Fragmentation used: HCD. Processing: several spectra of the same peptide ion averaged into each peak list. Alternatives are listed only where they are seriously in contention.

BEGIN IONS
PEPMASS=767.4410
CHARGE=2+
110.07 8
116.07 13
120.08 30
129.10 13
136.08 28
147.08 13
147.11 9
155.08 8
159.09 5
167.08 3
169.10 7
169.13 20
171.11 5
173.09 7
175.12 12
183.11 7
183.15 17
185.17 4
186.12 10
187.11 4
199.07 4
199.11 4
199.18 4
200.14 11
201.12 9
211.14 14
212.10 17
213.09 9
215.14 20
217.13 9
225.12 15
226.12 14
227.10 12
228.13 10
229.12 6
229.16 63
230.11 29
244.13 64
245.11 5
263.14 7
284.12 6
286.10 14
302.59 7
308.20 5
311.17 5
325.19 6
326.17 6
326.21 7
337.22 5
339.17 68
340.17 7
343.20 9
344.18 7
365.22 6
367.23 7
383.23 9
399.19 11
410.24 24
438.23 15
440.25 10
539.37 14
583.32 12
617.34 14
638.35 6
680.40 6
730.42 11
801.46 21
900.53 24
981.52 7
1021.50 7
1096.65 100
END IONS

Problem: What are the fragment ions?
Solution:
175.12	y1
225.12	b2
311.17	a3
339.17	b3
340.17	b3 M+1
367.23	internal PVVA
410.24	a4
438.23	b4
617.34	y5
730.42	y6
801.46	y7
900.53	y8
1096.65	y10

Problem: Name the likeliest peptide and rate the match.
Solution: E(pyro)LNVPVVALSQLNR
Confidence: near certain
Runners-up: none found